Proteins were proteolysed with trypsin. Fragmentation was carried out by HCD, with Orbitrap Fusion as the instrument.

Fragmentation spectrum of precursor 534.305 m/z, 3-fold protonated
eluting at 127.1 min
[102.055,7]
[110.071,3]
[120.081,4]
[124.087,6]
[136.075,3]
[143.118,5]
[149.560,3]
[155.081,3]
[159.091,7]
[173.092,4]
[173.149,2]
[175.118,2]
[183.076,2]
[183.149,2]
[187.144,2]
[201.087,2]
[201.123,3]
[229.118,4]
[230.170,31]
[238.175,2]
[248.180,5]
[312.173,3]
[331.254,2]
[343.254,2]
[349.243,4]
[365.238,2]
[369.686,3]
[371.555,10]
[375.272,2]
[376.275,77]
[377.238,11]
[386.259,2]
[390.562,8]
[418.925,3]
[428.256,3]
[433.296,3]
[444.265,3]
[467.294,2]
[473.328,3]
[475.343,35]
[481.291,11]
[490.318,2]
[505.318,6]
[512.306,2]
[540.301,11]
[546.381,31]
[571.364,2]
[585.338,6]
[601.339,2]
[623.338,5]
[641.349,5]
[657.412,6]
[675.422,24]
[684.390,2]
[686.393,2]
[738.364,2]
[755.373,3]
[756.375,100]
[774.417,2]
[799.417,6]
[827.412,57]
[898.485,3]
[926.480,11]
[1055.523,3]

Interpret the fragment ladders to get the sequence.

Neutral precursor mass: 1599.893 Da, from m/z 534.305 at charge 3+.

With water plus a proton (19.018) as the starting point, the y ladder from the C-terminus reads:
y1 376.275: +357.257 = K(+229.16)
y2 475.343: +99.068 = V
y3 546.381: +71.038 = A
y4 675.422: +129.041 = E
How far from the last y ion to MH+? 925.48 = a gap (residues unknown)

Here is the b series, read from the N-terminus and starting from a proton (1.007):
b1 377.238: +376.231 = F with the terminal +229.16
b2 540.301: +163.063 = Y
b3 641.349: +101.048 = T
b4 756.375: +115.026 = D
b5 827.412: +71.037 = A
b6 926.480: +99.068 = V
b7 1055.523: +129.043 = E
The gap from the last b ion to the whole peptide (MH+, less water) is 527.37, which corresponds to a gap (residues unknown)

Assigned peptide [+229.1629]-FYTDAVEAVK[+229.1629], theoretical mass 1599.891 Da.

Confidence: very high
Annotated peaks:
756.375  b_4
376.275  y_1
827.412  b_5
475.343  y_2
546.381  y_3
230.170  whole tag
675.422  y_4
926.480  b_6
377.238  b_1
540.301  b_2
102.055  immonium E
657.412  y_4-18
799.417  a_5
641.349  b_3
623.338  b_3-18
229.118  internal VE
173.092  internal EA-28
349.243  a_1
120.081  immonium F
1055.523  b_7
136.075  immonium Y
898.485  a_6
201.123  internal VE-28
738.364  b_4-18
201.087  internal EA
238.175  y_2^2
183.076  internal EA-18
512.306  a_2